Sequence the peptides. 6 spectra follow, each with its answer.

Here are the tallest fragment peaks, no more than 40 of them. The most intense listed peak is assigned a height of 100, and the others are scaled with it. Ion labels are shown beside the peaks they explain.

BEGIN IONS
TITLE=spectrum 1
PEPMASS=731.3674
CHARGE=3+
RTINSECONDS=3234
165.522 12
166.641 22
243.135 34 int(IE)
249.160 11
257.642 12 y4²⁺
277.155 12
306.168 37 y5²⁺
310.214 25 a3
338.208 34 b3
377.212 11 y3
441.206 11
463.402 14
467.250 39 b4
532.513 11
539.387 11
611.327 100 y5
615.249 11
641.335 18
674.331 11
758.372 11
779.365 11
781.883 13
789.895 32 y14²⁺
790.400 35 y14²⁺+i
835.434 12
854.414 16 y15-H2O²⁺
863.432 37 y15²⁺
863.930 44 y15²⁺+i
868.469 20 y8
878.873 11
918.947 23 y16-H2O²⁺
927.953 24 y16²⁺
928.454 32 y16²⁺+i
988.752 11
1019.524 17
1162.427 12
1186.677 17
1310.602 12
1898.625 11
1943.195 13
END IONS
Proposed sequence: (-17.03)-QLIEFNPSHFQSAVPHTTR
Match confidence: probable, 90%
Next best: n/a
Modifications: cyclisation to pyroglutamate on the N-terminus; Mass error: -0.3 ppm

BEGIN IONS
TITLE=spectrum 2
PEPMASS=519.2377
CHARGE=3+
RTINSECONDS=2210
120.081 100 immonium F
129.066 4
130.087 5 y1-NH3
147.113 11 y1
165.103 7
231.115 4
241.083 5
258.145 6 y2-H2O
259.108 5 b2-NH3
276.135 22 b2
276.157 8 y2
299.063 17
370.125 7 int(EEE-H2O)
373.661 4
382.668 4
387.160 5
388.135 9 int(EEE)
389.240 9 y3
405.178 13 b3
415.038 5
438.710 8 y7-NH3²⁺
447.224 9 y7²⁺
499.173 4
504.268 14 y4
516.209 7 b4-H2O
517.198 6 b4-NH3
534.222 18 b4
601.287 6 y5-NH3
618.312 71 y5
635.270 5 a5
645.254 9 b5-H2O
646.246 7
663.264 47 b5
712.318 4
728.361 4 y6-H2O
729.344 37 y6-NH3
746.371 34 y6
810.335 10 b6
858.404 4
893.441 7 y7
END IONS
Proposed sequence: FQEEEFQNDIEK
Match confidence: secure, 98%
Next best: n/a
Modifications: none; Mass error: +4.8 ppm

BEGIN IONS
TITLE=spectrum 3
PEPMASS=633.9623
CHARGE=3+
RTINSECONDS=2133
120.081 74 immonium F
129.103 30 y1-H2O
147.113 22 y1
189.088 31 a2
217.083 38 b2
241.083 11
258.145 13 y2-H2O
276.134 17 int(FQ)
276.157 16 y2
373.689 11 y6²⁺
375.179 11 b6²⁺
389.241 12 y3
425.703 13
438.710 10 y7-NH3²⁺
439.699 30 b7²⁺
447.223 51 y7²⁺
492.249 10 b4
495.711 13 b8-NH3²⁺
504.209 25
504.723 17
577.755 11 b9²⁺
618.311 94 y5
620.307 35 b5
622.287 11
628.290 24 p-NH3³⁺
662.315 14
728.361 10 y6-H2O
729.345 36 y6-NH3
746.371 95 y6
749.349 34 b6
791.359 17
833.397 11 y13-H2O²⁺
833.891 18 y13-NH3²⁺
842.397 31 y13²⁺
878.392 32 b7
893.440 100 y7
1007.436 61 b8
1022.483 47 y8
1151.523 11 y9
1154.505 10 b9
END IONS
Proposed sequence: SEKFQEEEFQNDIEK
Match confidence: secure, 99%
Next best: n/a
Modifications: none; Mass error: +6.1 ppm

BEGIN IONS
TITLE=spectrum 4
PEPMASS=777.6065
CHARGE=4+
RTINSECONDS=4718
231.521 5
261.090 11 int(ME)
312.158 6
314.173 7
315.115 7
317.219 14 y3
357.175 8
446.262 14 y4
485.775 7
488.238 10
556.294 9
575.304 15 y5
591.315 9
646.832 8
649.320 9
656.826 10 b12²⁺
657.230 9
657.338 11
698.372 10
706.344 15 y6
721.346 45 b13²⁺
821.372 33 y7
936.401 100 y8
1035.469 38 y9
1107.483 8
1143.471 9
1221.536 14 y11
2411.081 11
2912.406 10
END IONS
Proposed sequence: GIKPQKDPDMAMEIC(+57.02)ATDAVDDMEEGLK
Match confidence: probable, 90%
Next best: n/a
Modifications: carbamidomethylation on C15; Mass error: +0.1 ppm

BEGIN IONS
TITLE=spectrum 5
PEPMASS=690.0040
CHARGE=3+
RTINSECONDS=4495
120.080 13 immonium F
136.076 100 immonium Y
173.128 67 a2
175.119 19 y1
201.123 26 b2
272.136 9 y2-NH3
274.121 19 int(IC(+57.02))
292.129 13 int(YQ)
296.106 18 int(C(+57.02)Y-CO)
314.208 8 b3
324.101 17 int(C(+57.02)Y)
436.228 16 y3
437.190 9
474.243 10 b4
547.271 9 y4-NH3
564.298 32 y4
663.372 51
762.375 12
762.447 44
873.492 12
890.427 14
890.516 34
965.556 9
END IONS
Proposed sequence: SIIC(+57.02)YYNTYQVVQFNR
Match confidence: probable, 90%
Next best: n/a
Modifications: carbamidomethylation on C4; Mass error: +0.9 ppm

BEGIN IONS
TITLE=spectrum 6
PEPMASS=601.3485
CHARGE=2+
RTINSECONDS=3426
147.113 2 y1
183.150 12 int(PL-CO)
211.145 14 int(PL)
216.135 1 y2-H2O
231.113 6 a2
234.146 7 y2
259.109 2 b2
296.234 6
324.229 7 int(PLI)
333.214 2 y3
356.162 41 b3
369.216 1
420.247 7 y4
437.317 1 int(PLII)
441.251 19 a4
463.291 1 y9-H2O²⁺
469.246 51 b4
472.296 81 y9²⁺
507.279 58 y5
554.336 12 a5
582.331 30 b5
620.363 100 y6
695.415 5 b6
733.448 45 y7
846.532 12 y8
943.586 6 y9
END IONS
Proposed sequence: (-17.03)-QFPLIISSVSK
Match confidence: secure, 99%
Next best: n/a
Modifications: cyclisation to pyroglutamate on the N-terminus; Mass error: +5.8 ppm

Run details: The sample originates from Homo sapiens. Digested with trypsin. Acquired with HCD fragmentation.